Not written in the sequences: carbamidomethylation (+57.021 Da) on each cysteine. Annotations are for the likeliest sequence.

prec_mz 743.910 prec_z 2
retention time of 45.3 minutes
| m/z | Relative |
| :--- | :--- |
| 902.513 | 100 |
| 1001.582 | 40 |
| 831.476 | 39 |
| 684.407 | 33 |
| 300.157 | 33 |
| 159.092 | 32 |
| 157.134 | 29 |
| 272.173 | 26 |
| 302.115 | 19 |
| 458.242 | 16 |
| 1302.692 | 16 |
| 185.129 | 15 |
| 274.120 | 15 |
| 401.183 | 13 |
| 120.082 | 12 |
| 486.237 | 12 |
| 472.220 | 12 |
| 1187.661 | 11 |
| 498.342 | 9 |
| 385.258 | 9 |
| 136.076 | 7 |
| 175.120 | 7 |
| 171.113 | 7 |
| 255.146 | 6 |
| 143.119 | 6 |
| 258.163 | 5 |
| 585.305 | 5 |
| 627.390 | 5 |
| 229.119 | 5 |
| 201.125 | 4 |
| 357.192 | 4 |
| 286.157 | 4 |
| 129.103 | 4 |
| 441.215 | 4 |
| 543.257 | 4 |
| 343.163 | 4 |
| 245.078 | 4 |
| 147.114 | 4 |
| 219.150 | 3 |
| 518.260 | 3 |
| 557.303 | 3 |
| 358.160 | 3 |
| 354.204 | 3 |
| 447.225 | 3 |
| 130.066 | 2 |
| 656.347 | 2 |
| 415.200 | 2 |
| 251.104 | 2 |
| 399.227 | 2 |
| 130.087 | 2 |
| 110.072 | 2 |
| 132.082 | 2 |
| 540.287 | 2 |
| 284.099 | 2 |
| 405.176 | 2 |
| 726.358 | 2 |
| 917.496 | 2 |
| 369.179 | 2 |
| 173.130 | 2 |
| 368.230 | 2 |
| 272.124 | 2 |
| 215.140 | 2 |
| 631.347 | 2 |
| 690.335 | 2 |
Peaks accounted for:
175.120 y1
272.173 y2
385.258 y3
498.342 y4
627.390 y5
684.407 y6
831.476 y7
902.513 y8
1001.582 y9
1187.661 y10
1302.692 y11
185.129 b2
300.157 b3
486.237 b4
585.305 b5
656.347 b6
255.146 y2-17
368.230 y3-17
157.134 a2
458.242 a4
143.119 internal VA-28
171.113 internal VA
201.125 internal ID-28
229.119 internal ID
258.163 internal WV-28
274.120 internal DW-28
286.157 internal WV
302.115 internal DW
357.192 internal WVA
401.183 internal DWV
405.176 internal AFGE
415.200 internal IDW
447.225 internal FGEI
472.220 internal DWVA
120.082 immonium F
159.092 immonium W
Call: AIDWVAFGEIIPR
P(correct): 0.99
PTMs: none
Chemical formula: C71H107N17O18
Explained intensity: 88%
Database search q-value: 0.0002
Protein: ATP synthase peripheral stalk subunit d (ATP5PD, A0A9L0TAI0)
Location: 48-60
Species: Equus caballus
Observed mass: 1485.805 Da

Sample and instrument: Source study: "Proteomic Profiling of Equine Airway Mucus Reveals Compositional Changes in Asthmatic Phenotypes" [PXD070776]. Sample species: Equus caballus. Sample conditions: material: airway mucus from bronchoalveolar lavage fluid; extract: Alcian Blue precipitated mucus pellet, FASP tryptic digest. For digestion, trypsin was used. Mass spectrometer: Q Exactive HF. Fragmentation method: HCD.